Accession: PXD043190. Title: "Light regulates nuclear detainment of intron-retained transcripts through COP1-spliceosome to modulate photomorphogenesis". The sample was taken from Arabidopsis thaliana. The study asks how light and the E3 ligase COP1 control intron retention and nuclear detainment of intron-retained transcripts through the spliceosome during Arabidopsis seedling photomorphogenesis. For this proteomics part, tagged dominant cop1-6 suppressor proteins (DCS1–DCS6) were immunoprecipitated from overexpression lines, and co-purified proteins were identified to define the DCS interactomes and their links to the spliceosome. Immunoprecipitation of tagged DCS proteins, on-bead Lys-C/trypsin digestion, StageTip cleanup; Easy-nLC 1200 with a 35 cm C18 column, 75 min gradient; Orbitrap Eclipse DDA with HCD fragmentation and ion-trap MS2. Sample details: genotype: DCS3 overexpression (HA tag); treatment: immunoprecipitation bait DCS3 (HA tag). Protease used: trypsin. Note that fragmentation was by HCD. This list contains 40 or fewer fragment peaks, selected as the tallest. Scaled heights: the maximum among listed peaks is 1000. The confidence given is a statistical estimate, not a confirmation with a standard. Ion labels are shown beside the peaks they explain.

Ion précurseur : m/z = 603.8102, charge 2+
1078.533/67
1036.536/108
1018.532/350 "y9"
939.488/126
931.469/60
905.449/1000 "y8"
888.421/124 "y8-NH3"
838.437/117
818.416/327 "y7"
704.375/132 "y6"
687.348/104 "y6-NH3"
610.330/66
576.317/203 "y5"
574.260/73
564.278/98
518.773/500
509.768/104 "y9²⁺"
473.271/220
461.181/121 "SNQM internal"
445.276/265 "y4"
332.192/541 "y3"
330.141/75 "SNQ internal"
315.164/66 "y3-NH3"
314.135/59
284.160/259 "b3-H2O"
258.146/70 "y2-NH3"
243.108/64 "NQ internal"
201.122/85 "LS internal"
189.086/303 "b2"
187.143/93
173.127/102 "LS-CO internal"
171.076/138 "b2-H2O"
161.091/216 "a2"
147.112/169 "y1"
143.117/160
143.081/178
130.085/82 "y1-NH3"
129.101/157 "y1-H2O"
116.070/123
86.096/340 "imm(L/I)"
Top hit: STLSNQMIGQK
Estimated probability: 0.99
Mods: none
Precursor error: -1.3 ppm
Matched intensity: 72%
Precursor neutral mass: 1205.606 Da